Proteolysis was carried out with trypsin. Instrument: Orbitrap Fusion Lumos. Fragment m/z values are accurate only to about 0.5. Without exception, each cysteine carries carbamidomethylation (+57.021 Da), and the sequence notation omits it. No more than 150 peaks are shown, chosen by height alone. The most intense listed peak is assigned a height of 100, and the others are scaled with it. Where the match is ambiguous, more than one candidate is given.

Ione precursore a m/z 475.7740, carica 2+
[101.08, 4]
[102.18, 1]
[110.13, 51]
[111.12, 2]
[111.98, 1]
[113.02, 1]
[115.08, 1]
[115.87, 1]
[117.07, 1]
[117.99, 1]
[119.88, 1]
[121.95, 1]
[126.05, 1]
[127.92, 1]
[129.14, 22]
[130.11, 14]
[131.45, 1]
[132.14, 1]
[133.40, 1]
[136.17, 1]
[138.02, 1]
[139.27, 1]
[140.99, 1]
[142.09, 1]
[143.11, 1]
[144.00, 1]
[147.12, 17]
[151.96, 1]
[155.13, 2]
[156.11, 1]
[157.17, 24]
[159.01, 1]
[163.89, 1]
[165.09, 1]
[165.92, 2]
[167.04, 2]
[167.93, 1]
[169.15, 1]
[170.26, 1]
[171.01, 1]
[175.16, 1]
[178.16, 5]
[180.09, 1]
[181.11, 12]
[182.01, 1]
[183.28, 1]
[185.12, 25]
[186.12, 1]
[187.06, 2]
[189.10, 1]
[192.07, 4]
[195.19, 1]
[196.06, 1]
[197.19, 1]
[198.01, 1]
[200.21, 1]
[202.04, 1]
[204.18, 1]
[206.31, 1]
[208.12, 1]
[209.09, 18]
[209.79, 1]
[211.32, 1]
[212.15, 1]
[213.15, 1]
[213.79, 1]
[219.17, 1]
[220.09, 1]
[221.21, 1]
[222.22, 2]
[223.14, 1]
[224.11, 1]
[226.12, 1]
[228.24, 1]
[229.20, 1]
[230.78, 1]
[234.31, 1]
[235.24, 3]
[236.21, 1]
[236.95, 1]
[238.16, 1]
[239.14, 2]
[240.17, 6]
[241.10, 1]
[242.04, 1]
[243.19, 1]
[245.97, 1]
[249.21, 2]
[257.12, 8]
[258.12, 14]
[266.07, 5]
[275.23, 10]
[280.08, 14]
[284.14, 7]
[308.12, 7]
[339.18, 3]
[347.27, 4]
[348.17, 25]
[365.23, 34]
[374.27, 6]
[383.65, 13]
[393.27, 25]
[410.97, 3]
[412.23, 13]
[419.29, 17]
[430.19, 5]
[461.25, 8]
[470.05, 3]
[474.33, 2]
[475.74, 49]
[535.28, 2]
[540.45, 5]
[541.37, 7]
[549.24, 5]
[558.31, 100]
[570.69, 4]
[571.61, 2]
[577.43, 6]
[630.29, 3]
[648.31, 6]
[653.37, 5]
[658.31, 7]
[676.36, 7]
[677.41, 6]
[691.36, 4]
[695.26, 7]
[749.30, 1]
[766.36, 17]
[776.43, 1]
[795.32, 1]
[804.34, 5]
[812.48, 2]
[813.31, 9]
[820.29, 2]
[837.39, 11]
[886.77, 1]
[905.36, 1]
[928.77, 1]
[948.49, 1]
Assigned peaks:
147.12,y(1)
275.23,y(2)
374.27,y(3)
461.25,y(4)
558.31,y(5)
348.17,y(6)++
766.36,y(7)
383.65,y(7)++
837.39,y(8)
419.29,y(8)++
185.12,b(2)
393.27,b(4)
577.43,b(6)
676.36,b(7)
804.34,b(8)
129.14,y(1)-H2O
257.12,y(2)-H2O
258.12,y(2)-NH3
541.37,y(5)-NH3
658.31,b(7)-H2O
157.17,a(2)
365.23,a(4)
110.13,H immonium
Proposed sequence: IAAHPSVQK [very high]
Formula: C42H71N13O12 | Mass error: -1.1 ppm | Intensity explained: 61% | Bond coverage: 8 of 8 | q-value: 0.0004 | Observed mass: 949.533 Da | Stretches of unproven order: none